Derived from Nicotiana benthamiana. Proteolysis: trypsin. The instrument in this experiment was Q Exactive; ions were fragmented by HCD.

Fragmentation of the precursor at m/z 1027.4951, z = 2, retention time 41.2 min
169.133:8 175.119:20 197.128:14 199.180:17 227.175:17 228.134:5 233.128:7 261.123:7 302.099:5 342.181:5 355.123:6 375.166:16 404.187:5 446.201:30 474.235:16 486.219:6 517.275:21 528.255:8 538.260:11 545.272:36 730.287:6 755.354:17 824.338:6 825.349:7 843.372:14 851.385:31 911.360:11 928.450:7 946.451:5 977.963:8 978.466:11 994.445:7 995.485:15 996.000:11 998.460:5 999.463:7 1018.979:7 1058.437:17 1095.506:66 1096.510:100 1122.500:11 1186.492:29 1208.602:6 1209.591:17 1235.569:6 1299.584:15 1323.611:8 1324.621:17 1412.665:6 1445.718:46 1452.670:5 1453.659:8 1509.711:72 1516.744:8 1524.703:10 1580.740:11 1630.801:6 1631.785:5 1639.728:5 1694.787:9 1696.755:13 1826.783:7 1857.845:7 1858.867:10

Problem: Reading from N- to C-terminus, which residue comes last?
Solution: Arginine, i.e. R.

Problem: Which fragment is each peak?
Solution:
a2 169.133
y1 175.119
b2 197.128
b3-H2O 342.181
internal-PYN 375.166
y4 404.187
internal-PYNA 446.201
b4 474.235
a5 517.275
b5-NH3 528.255
b5 545.272
y13++ 755.354
y7 824.338
y8 911.360
y17++ 977.963
y17++ 13C 978.466
parent-NH3++ 1018.979
y9 1058.437
y10-CH4SO 1122.500
y10 1186.492
y11 1299.584
y12 1412.665
y13-CH4SO 1445.718
y13 1509.711
y14-CH4SO 1516.744
y14 1580.740
y15-CH4SO 1630.801
y15 1694.787
y16 1857.845

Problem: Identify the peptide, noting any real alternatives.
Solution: {"VPYNAPLIQFSSWM[Oxidation]GGDR": "99%"}
Looks chimeric with: ILEGDAEDLPFPTDTFDR/2 at m/z 1025.98, with b2 227.175, y4 538.260, b8 843.372, y7 851.385, y8 998.460, y9 1095.506, y10 1208.602, y11 1323.611, y12 1452.670